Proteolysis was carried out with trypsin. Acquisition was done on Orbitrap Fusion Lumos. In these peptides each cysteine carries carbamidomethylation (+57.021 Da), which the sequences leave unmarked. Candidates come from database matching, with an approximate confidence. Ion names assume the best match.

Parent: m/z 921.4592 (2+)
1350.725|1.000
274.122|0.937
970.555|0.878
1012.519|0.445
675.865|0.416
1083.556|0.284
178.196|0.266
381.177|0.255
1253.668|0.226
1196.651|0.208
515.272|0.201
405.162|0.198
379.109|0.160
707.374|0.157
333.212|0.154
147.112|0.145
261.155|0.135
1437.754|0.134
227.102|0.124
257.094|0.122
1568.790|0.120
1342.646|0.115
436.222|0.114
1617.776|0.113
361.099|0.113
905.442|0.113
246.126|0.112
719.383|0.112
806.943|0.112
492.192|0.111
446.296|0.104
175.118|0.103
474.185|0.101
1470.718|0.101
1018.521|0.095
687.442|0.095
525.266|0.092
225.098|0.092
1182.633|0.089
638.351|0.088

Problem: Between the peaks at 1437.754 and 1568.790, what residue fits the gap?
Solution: The two peaks differ by 131.036; this matches methionine (M), residue mass 131.040.

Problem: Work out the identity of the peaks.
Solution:
y1 +K	147.112
y3 +SV	333.212
y4 +L	446.296
y6 +QI	687.442
y9 +PGE	970.555
y11 +PE	1196.651
y12 +G	1253.668
y13 +P	1350.725
y13 2+	675.865
y14 +S	1437.754
y14 2+	719.383
y15 +M	1568.790
b2 +IC	274.122
b3 +M	405.162
b4 +S	492.192
b4-H2O	474.185
a2	246.126
internal PE	227.102
internal CMS-H2O	361.099
internal CMS	379.109
internal PGPE	381.177
internal PGEQI	525.266
internal PGEQIL	638.351

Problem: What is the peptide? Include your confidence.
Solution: ICMSPGPEPGEQILSVK [very high, 99%]
Probably mixed in: VAAMQCVAPSIAEPGWR (2+), giving y1 175.118, y4 515.272, y9 1012.519, y10 1083.556, y12 1342.646, y13 1470.718